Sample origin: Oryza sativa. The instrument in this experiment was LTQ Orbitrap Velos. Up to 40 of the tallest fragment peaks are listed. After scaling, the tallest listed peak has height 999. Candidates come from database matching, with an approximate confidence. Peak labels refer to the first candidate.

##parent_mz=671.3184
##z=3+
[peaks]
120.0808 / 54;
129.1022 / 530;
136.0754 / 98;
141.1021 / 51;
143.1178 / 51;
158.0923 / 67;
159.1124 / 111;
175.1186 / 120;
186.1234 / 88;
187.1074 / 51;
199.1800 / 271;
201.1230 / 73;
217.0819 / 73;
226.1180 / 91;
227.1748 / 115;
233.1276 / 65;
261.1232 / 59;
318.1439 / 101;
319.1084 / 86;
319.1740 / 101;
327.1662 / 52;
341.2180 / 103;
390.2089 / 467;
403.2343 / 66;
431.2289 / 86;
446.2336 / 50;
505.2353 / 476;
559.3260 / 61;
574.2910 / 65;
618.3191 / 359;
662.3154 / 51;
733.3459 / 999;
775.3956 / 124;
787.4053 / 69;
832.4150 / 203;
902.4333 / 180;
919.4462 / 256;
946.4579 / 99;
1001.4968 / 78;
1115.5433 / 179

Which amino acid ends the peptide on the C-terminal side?
Arginine, written R.

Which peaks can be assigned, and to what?
733.35,y7+
505.24,y5+
390.21,y4+
618.32,y6+
919.45,y9+
832.42,b8+
775.40,b7+
175.12,y1+
159.11,int SV-CO
318.14,int PYG
319.17,y3+
946.46,b10+
136.08,Imm-Y
319.11,int GGGM[Oxidation]
431.23,int PYGI
217.08,b2+
158.09,y1-NH3+
233.13,int PY-CO
261.12,int PY
327.17,b3-H2O+
187.11,int SV
662.32,b6+
446.23,int KPYG

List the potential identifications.
TDKPYGIGGGM[Oxidation]SVDIDASGR [very high]

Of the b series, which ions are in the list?
b2, b6, b7, b8 and b10.